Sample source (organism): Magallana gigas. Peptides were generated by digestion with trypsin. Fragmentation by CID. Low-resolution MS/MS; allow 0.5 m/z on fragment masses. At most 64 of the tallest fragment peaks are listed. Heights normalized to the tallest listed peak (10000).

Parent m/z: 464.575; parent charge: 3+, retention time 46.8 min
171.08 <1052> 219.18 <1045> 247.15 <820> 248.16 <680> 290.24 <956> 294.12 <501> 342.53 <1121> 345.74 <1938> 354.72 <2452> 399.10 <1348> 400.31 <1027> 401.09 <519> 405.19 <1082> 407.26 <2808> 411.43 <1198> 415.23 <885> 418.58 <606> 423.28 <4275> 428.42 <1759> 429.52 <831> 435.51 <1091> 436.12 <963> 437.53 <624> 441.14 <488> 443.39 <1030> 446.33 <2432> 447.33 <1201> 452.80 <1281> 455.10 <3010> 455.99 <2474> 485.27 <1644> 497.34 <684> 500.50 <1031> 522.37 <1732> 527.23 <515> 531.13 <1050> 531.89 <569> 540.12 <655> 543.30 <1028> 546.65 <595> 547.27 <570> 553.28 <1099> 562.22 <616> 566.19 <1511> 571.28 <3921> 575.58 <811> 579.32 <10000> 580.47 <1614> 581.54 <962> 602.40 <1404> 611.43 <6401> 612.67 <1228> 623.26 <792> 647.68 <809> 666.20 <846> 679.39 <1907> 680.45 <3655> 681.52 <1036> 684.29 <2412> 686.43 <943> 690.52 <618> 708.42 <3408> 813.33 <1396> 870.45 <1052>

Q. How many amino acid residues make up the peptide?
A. Residue count: 13.

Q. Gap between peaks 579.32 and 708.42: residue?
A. Spacing 129.10 -> glutamate (E), residue mass 129.04.

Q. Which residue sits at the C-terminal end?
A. Lysine (K).

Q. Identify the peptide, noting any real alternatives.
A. AVEVTALEGVEM(ox)K [99%]

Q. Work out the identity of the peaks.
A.
| m/z | ion |
|---|---|
| 294.12 | y2 |
| 423.28 | y3 |
| 522.37 | y4 |
| 579.32 | y5 |
| 290.24 | y5(2+) |
| 708.42 | y6 |
| 354.72 | y6(2+) |
| 411.43 | y7(2+) |
| 497.34 | y9(2+) |
| 546.65 | y10(2+) |
| 611.43 | y11(2+) |
| 171.08 | b2 |
| 399.10 | b4 |
| 571.28 | b6 |
| 684.29 | b7 |
| 813.33 | b8 |
| 407.26 | b8(2+) |
| 870.45 | b9 |
| 436.12 | b9(2+) |
| 485.27 | b10(2+) |
| 623.26 | b12(2+) |
| 405.19 | y3-18 |
| 562.22 | y5-17 |
| 580.47 | y5 iso1 |

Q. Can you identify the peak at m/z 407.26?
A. The ion observed at m/z 407.26 is b8(2+). It represents the first 8 residues (AVEVTALE), charge 2+.

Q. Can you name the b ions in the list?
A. b2, b4, b6, b7, b8, b9, b10 and b12.